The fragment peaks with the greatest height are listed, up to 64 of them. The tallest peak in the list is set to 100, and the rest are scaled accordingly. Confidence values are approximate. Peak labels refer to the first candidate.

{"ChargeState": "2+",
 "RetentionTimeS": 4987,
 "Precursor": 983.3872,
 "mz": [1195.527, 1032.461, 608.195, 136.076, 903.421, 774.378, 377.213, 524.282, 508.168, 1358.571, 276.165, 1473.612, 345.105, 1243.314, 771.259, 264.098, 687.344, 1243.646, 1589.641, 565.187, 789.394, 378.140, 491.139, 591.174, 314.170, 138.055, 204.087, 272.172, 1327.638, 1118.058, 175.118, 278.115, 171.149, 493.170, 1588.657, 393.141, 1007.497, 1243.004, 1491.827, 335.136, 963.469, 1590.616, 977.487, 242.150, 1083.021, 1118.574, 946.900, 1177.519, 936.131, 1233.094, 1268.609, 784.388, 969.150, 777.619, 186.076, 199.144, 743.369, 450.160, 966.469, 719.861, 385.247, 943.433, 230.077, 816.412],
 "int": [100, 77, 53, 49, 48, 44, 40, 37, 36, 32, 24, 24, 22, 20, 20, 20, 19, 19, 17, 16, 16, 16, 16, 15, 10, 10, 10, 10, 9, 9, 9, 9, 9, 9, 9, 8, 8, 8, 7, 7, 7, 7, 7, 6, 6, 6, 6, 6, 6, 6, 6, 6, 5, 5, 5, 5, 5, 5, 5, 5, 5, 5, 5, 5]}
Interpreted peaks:
- 175.118: y1 +R
- 276.165: y2 +T
- 377.213: y3 +T
- 524.282: y4 +F
- 687.344: y5 +Y
- 774.378: y6 +S
- 903.421: y7 +E
- 1032.461: y8 +E
- 1195.527: y9 +Y
- 1473.612: y11 +DY
- 1588.657: y12 +D
- 264.098: b2 +[Carbamyl]-GY
- 378.140: b3 +N
- 493.170: b4 +D
- 608.195: b5 +D
- 771.259: b6 +Y
- 1177.519: y9-H2O
- 591.174: b5-NH3
- 230.077: int(ND)
- 278.115: int(YN)
- 345.105: int(NDD)
- 393.141: int(YND)
- 508.168: int(YNDD)
- 136.076: Y immonium
Peptide: [Carbamyl]-GYNDDYYEESYFTTR
Match confidence: fairly confident, 90%
PTMs: carbamylation on the N-terminus
Formula: C87H112N20O33
Calculated mass: 1964.7701 Da
Error: -5.2 ppm
Share of listed intensity explained: 66%
Species: Homo sapiens
Residues whose order the peaks leave open: G1-Y2

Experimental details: Biological source: Homo sapiens. The sample was digested using trypsin. Fragment ions were generated by HCD.